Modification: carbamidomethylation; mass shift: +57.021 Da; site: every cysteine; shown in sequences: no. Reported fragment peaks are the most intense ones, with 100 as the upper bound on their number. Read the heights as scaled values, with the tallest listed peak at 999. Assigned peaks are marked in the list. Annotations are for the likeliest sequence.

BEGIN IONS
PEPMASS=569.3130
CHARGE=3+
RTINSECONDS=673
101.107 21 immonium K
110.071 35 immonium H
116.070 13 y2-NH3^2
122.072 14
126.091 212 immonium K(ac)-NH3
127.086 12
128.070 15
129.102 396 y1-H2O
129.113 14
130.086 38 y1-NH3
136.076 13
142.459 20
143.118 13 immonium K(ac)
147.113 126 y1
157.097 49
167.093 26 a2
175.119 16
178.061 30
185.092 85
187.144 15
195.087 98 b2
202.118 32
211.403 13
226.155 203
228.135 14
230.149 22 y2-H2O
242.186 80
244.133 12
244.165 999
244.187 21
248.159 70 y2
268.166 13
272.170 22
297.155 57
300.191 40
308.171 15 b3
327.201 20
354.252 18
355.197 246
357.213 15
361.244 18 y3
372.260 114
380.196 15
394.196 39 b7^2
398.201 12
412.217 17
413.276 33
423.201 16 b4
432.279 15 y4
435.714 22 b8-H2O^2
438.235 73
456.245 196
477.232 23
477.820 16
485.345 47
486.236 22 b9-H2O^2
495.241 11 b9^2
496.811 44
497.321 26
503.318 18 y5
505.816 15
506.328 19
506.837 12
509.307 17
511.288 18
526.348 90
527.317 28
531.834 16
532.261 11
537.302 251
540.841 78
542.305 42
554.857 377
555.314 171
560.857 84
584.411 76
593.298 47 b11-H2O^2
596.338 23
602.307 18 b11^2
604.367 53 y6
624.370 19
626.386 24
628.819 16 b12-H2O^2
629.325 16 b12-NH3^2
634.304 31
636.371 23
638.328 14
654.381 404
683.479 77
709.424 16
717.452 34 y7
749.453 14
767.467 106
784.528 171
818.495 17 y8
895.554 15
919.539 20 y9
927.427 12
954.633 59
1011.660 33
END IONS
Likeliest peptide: GHIDHGK[Acetyl]TTLTAAITK
Chance of being right: 90%
Mods: acetylation on K7
Formula: C74H124N22O24
Calculated mass: 1704.9159 Da
Precursor error: +0.8 ppm
Share of listed intensity explained: 23%
Cleavages seen: 12 of 15
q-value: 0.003
Source protein: Elongation factor Tu-1 (tuf1, P40174)
Position in protein: 19-34
Peptide ends: one end was not made by the enzyme
Stretches of unproven order: G1-H2, H5-K7

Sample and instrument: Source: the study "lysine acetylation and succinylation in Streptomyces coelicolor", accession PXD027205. Organism(s): Streptomyces coelicolor. The sample: strain: M145; material: mycelium cells; medium: TSB with 50 mM glucose; time: log phase, 2 days. Protein cleavage by trypsin. Acquired on Q Exactive HF-X with HCD.